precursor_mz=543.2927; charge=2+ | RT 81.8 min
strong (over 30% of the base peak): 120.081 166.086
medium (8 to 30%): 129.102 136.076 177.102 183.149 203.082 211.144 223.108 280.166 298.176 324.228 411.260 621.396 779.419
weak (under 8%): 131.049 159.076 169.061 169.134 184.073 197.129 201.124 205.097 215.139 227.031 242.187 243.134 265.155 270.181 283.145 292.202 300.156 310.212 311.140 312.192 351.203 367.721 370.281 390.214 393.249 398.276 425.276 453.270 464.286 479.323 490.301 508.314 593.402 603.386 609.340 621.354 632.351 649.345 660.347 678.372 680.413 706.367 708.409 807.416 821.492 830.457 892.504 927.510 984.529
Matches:
* TGPTRFFLF, probability 99%
Formula: C54H76N12O12; Intensity explained: 40%; Bond coverage: 6 of 8; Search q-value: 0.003; Protein: Retinoic acid-induced protein 3 (GPRC5A, Q8NFJ5); Protein's organism: Homo sapiens
Annotated peaks:
  166.09 y_1 +F
  830.46 y_6
  927.51 y_7 +P
  984.53 y_8 +G
  159.08 b_2 +TG
  660.35 b_6
  807.42 b_7 +F
  632.35 a_6
  779.42 a_7
  649.35 int PTRFF
  120.08 immonium F

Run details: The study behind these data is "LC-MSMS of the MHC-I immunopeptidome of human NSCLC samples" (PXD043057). Organism: Homo sapiens. Sample details: material: lung tumor tissue; clinical group: non-small cell lung carcinoma; extract: MHC class I immunoprecipitation (W6/32), eluted peptides. Data were acquired on peptides that had not been treated with a protease. Note that the instrument was orbitrap.